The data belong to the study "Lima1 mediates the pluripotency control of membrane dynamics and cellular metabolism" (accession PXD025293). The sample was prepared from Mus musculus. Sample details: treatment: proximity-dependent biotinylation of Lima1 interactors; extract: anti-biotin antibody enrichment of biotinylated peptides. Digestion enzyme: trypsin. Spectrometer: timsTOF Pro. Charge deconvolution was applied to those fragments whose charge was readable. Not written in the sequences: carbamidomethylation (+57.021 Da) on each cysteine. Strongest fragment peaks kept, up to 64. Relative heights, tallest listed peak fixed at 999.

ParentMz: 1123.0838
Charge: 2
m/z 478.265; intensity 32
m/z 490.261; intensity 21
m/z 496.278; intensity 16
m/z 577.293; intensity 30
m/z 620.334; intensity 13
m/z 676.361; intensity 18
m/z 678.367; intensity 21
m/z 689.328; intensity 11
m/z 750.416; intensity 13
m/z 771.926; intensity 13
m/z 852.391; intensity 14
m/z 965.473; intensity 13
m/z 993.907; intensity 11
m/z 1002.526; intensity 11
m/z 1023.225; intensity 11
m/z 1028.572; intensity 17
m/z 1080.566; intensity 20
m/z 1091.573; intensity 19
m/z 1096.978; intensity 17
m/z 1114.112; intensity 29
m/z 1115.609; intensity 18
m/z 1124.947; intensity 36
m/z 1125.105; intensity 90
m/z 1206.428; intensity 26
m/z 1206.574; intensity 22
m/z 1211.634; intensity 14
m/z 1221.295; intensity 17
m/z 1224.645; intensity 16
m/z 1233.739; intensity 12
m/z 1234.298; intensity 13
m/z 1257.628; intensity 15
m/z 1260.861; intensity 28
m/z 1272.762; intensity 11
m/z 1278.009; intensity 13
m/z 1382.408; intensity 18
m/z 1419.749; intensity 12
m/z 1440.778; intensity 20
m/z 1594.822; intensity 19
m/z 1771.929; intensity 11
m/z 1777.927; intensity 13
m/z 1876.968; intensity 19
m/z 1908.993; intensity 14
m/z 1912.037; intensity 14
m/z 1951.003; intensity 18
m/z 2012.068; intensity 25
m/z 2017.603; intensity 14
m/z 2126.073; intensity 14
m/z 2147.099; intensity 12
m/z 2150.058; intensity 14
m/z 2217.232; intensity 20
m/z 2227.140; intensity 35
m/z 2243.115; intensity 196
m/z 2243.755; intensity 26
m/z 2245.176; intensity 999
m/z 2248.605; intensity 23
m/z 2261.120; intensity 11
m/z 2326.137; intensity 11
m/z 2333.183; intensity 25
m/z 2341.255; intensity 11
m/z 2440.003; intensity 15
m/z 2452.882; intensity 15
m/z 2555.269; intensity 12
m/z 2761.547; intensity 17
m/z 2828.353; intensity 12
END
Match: LLM(ox)SGGGGYLLSGFTVVSDSLR (confidence 90%)
Chemical formula: C99H161N25O32S
Precursor error: +3.1 ppm
Share of listed intensity explained: 5%
Precursor neutral mass: 2244.153 Da
Assigned peaks: {"490.261": "y4", "577.293": "y5", "676.361": "y6", "1080.566": "y10", "689.328": "b8", "852.391": "b9", "965.473": "b10"}